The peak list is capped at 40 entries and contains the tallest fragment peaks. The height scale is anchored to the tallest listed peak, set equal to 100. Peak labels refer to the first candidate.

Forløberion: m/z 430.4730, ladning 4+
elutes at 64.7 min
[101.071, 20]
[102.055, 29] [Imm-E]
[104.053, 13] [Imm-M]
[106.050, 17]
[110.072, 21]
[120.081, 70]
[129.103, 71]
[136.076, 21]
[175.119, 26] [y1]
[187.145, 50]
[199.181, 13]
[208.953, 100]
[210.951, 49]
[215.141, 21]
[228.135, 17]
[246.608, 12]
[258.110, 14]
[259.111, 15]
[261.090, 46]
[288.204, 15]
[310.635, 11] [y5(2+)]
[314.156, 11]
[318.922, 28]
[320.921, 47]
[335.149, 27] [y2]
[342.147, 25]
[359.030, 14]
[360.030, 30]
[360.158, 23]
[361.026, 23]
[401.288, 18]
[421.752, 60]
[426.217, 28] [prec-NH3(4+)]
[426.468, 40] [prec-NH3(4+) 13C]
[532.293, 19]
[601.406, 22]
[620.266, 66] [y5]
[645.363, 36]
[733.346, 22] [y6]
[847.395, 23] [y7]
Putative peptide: KMEKELINLAT(-18.01)MC(+57.02)R [0.35]; other [0.65]
Precursor neutral mass: 1717.863 Da

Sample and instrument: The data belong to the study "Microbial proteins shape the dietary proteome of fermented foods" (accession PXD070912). Digest: trypsin. Fragmentation: HCD; instrument: Orbitrap Exploris 480.